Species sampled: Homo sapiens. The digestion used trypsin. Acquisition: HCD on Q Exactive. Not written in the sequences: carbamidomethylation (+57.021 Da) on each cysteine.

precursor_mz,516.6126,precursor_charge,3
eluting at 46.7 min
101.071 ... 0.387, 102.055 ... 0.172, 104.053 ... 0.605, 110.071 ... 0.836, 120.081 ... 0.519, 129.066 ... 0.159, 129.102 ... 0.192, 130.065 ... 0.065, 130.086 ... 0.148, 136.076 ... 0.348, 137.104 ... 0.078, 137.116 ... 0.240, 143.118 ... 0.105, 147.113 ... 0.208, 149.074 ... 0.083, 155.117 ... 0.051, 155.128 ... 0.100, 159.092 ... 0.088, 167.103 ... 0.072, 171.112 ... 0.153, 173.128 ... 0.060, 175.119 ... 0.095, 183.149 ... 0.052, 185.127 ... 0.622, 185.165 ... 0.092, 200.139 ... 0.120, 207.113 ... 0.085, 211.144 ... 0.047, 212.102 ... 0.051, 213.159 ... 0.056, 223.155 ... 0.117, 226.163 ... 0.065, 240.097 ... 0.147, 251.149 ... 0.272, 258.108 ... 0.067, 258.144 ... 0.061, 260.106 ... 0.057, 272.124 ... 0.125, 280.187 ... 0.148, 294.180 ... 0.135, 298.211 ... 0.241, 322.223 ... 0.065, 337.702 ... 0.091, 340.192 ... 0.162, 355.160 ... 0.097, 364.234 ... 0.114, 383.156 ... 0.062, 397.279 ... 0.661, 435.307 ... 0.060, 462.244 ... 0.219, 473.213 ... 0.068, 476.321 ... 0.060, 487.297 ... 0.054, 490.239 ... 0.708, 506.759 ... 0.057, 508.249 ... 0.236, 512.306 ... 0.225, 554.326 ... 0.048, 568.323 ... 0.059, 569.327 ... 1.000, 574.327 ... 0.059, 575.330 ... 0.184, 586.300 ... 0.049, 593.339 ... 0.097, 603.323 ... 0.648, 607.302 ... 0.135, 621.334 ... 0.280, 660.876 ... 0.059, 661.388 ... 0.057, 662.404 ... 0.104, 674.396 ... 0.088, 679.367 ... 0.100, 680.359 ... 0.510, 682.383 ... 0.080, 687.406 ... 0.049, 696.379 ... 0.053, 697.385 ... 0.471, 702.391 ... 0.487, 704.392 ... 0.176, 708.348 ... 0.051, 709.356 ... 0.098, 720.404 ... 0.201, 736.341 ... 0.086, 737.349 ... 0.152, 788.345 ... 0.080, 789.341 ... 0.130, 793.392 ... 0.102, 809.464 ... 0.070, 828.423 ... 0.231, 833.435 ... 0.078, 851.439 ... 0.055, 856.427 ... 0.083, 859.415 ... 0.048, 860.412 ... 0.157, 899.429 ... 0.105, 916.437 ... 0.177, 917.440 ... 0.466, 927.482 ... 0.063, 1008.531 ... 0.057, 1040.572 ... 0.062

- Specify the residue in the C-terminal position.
  Arginine (R).

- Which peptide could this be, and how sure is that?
  EQLHLVMQGDVIR(+10.01)
Reliability: confident
Also possible: none in contention

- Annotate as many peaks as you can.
  y5 = 569.33, imm. H = 110.07, b4-H2O = 490.24, y3 = 397.28, b5-H2O = 603.32, y1 = 185.13, imm. M = 104.05, y6-NH3 = 680.36, b6-H2O = 702.39, y6 = 697.39, imm. Q = 101.07, b5 = 621.33, int(LH) = 251.15, y2 = 298.21, b4 = 508.25, y7 = 828.42, y4 = 512.31, b6 = 720.40, a1 = 102.06, y6-H2O++ = 340.19, b2-H2O = 240.10, int(GDV) = 272.12, int(LH-CO) = 223.16, int(LHL) = 364.23, a5 = 593.34, int(LV-CO) = 185.17, b7-H2O = 833.44, b2 = 258.11, y9 = 1040.57, int(MQ) = 260.11, int(LV) = 213.16, b7 = 851.44

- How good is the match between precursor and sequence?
  The theoretical m/z is 516.6128, which gives an error of -0.4 ppm.

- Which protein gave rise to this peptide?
  Myb-binding protein 1A (MYBBP1A, Q9BQG0), residues 319 to 331.